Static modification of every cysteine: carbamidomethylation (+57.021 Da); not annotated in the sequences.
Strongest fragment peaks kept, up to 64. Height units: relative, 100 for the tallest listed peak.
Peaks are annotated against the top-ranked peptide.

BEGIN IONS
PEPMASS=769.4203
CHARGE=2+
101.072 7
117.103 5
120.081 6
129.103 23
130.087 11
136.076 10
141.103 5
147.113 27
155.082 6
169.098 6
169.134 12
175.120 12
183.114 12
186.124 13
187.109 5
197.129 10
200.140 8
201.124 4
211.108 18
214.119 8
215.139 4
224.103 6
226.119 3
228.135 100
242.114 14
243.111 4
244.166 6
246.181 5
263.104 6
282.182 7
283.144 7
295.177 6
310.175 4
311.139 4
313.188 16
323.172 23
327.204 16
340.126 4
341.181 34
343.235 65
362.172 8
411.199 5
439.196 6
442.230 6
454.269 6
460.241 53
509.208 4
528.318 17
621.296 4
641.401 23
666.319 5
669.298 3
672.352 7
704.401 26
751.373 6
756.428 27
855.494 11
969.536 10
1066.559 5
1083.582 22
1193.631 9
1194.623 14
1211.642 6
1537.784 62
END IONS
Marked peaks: 101.07 is Imm-Q; 129.10 is y1-H2O+; 130.09 is y1-NH3+; 147.11 is y1+; 169.13 is internal PV-CO; 186.12 is internal NV-CO; 197.13 is internal PV; 200.14 is a2+; 211.11 is b2-NH3+; 214.12 is internal NV; 226.12 is internal QP; 228.14 is b2+; 243.11 is internal QN; 246.18 is y2+; 310.18 is b3-NH3+; 327.20 is b3+; 343.24 is y3+; 442.23 is internal NVDL; 454.27 is y4-NH3+; 528.32 is y5+; 641.40 is y6+; 666.32 is b6-NH3+; 756.43 is y7+; 855.49 is y8+; 969.54 is y9+; 1066.56 is y10-NH3+; 1083.58 is y10+; 1193.63 is y11-H2O+; 1194.62 is y11-NH3+; 1211.64 is y11+
Top candidate: INVQNNVDLGQPVK - 99%
Modified residues: none
Elemental formula: C66H112N20O22
Error: +0.0 ppm
Bonds covered: 11 of 13
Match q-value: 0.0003
Protein: Nucleolus and neural progenitor protein (NEPRO, Q6NW34)
Location: 285-298
Organism: Homo sapiens
Precursor neutral mass: 1536.826 Da
Stretches of unproven order: I1-N2, G10-Q11

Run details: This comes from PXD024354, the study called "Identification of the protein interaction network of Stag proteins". Organism(s): Homo sapiens. The study maps chromatin-bound STAG1 (SA1) interaction partners in HCT116 cells with and without acute auxin-induced RAD21 (cohesin) degradation. SA1 immunoprecipitations from untreated, auxin-treated, control siRNA and SA1 siRNA cells, plus IgG mock pulldowns, were compared by label-free quantification in three biological replicates. Sample conditions: strain: HCT116 RAD21-mAID-mClover OsTIR1; material: chromatin-bound protein immunoprecipitate. Protease for the digest: trypsin. Analysis was carried out on Q Exactive. Charge deconvolution was applied to those fragments whose charge was readable.